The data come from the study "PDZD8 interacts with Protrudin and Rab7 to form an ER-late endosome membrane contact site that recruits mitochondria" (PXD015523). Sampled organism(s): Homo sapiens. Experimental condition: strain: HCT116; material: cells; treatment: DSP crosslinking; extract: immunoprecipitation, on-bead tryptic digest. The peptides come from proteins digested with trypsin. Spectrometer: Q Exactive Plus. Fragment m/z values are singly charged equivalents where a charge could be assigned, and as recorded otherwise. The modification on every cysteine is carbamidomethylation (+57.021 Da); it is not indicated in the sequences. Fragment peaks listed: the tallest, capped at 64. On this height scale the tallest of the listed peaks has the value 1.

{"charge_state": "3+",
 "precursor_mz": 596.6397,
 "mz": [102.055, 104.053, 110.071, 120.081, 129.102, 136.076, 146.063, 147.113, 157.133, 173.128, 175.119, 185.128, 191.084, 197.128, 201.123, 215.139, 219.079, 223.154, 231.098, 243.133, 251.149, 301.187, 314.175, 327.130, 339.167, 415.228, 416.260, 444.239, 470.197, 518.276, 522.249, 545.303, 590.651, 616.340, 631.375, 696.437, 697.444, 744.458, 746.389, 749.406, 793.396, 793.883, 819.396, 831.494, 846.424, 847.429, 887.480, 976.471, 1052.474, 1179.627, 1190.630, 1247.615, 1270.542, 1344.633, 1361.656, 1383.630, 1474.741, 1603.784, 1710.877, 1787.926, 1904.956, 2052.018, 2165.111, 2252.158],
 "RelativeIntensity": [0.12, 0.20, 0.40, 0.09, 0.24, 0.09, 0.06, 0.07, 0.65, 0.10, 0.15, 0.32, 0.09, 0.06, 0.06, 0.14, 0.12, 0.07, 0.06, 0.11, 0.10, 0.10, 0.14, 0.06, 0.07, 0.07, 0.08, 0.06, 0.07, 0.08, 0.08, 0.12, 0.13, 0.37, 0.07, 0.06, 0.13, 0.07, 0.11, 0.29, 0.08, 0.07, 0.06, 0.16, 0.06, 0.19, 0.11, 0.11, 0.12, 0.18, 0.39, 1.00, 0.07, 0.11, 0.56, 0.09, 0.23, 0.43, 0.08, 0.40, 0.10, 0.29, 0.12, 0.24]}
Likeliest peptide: AIEINPDSAQPYKWR - 99%
PTMs: none | Elemental formula: C81H122N22O24 | Precursor error: -1.7 ppm | Explained intensity: 40% | Bond coverage: 7 of 14 | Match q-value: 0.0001 | Order not fixed by the main ion series: A1-I2, P6-D7, S8-Q10, P11-W14
What each peak is: y10 1247.615, a2 157.133, y11 1361.656, y13 1603.784, b2 185.128, y5 749.406, y12 1474.741, y1 175.119, imm. E 102.055, y11-NH3 1344.633, imm. Y 136.076, y13-H2O++ 793.396, y8++ 518.276, y13-NH3++ 793.883, internal NPD 327.130